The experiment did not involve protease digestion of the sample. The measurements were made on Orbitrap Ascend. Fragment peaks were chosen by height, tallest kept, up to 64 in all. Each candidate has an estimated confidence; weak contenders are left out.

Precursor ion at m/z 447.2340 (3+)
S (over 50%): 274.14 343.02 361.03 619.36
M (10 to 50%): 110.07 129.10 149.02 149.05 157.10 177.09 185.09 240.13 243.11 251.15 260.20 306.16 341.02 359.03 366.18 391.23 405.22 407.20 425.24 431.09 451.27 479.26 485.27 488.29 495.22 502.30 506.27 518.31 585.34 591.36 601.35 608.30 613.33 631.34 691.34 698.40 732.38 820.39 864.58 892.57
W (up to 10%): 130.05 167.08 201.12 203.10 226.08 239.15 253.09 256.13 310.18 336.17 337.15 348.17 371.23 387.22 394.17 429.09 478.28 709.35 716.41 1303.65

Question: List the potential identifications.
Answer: LHDIETENQKL, probability 0.99

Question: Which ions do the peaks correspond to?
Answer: 260.20 is y2, 502.30 is y4, 631.34 is y5, 732.38 is y6, 251.15 is b2, 366.18 is b3, 479.26 is b4, 240.13 is b4++, 608.30 is b5, 709.35 is b6, 371.23 is y3-NH3, 485.27 is y4-NH3, 613.33 is y5-H2O, 348.17 is b3-H2O, 691.34 is b6-H2O, 820.39 is b7-H2O, 451.27 is a4, 495.22 is internal HDIE, 110.07 is imm(H)

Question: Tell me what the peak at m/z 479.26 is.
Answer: The signal at m/z 479.26 corresponds to b4, namely the first 4 residues (LHDI), charge 1+.

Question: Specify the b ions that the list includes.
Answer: b2, b3, b4, b5 and b6.

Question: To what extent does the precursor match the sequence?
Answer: Using the theoretical m/z of 447.2333, one obtains an error of +1.7 ppm.